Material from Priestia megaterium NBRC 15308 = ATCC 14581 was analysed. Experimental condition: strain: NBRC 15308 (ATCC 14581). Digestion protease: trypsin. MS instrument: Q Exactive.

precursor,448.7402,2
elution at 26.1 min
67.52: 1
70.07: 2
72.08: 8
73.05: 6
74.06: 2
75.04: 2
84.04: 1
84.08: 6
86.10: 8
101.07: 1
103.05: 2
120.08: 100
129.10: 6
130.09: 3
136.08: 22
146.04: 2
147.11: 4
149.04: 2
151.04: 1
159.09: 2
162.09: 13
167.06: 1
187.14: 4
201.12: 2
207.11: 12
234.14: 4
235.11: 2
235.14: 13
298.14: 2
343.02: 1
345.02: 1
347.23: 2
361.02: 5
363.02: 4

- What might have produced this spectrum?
  FSDTVISK (0.95)

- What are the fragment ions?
  72.08: immonium V
74.06: immonium T
84.08: immonium K-NH3
86.10: immonium L/I
120.08: immonium F
129.10: y1-H2O
130.09: y1-NH3
147.11: y1
201.12: TV internal
207.11: a2
234.14: y2
235.11: b2
347.23: y3

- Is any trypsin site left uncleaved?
  No missed cleavages.

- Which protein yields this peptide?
  Histidine ammonia-lyase (hutH, A0A0B6AVK9), residues 62 to 69.

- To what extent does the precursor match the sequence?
  The theoretical value, m/z 448.7398, yields a relative error of +0.8 ppm.

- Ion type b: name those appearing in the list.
  b2.